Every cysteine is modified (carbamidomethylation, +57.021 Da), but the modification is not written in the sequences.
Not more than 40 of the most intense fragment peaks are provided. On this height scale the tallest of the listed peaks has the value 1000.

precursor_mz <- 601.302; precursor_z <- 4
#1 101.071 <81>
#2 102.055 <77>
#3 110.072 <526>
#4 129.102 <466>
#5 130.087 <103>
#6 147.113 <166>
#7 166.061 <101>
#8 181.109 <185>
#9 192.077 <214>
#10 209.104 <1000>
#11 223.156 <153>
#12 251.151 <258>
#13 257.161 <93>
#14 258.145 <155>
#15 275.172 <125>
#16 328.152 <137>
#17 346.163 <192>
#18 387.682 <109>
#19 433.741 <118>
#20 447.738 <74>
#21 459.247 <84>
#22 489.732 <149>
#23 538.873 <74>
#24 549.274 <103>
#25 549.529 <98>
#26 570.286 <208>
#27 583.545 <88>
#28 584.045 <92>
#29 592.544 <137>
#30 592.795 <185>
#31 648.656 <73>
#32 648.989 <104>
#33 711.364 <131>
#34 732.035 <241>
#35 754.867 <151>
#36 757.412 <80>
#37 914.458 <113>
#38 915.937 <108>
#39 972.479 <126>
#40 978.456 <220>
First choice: AHHLIGAGHSSEVKPM(ox)TQTEQK
How sure: 0.90
Modifications: oxidation on M16
Molecular formula: C101H164N32O34S
Monoisotopic mass: 2401.1808 Da
Explained intensity: 77%
Bonds covered: 10 of 21
Measured neutral mass: 2401.179 Da
Order not fixed by the main ion series: G6-G8, S10-K14, P15-E20
Fragment assignments:
147.113,y1 +K
275.172,y2 +Q
978.456,y8
489.732,y8++
754.867,y13++
915.937,y17++
972.479,y18++ +I
648.656,y18+++
732.035,y20+++ +HL
583.545,y21++++ +H
209.104,b2 +AH
346.163,b3 +H
459.247,b4 +L
757.412,b8
447.738,b9++ +H
129.102,y1-H2O
130.087,y1-NH3
257.161,y2-H2O
258.145,y2-NH3
914.458,y8-CH4SO
328.152,b3-H2O
181.109,a2
223.156,HL-CO internal
251.151,HL internal
101.071,imm(Q)
102.055,imm(E)
110.072,imm(H)
648.989,y18+++ isotope

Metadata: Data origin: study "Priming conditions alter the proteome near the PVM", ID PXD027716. Origin (species): Mus musculus. Methanol-fixed infected cells (2 h post-infection) stained for GBP2 and T. gondii; AutoSTOMP 2-photon photo-biotinylation of target regions; urea/SDS lysis, streptavidin bead enrichment, SDS elution, trypsin digestion; label-free LC-MS/MS on Q Exactive HF. Sample conditions: strain: T. gondii ME49 expressing GFP and luciferase; material: bone marrow-derived dendritic cells; treatment: Toxoplasma gondii infection; time: 2 h post-infection. The peptides result from digestion with trypsin. Fragmentation: HCD; instrument: Q Exactive HF.